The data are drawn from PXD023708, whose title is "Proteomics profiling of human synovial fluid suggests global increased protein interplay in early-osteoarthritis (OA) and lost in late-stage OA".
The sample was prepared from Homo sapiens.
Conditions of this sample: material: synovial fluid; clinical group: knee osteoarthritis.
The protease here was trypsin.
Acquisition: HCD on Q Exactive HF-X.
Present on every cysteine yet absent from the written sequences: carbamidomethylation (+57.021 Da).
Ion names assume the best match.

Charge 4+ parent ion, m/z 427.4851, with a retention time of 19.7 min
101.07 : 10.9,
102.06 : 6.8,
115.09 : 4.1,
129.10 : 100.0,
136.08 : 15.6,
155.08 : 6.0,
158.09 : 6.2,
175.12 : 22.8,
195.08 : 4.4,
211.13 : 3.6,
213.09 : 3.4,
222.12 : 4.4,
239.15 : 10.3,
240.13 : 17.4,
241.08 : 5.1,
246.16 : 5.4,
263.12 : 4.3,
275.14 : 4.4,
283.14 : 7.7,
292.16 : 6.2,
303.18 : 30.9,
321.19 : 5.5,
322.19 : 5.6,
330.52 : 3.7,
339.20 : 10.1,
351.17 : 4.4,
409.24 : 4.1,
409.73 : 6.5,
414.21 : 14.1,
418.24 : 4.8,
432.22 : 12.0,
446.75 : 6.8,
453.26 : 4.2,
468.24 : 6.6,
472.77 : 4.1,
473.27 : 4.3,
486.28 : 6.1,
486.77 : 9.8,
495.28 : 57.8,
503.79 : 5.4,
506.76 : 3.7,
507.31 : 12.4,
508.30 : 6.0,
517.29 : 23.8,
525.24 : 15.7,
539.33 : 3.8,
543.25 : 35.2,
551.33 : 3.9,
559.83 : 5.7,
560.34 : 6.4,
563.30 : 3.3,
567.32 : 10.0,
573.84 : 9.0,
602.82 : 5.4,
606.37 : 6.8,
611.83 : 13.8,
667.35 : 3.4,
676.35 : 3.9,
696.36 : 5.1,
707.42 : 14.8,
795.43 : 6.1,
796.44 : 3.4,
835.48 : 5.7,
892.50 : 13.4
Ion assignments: 175.12 -> y1 +R, 246.16 -> y2 +A, 303.18 -> y3 +G, 432.22 -> y4 +E, 543.25 -> y5 +Q[Ammonia-loss], 506.76 -> y9++, 563.30 -> y10++ +L, 611.83 -> y11++ +P, 676.35 -> y12++ +E, 158.09 -> y1-NH3, 414.21 -> y4-H2O, 525.24 -> y5-H2O, 263.12 -> y5-H2O++, 602.82 -> y11-H2O++, 667.35 -> y12-H2O++, 239.15 -> b2-H2O, 240.13 -> b2-NH3, 339.20 -> b3-NH3, 468.24 -> b4-NH3, 453.26 -> b8-NH3++, 517.29 -> b9-H2O++, 573.84 -> b10-H2O++, 101.07 -> a1, 213.09 -> int. Q[Ammonia-loss]E-CO, 241.08 -> int. Q[Ammonia-loss]E, 567.32 -> int. PLRAE, 102.06 -> imm(E)
First choice: QKVEPLRAELQ[Ammonia-loss]EGAR [75%]
Measured neutral mass: 1705.911 Da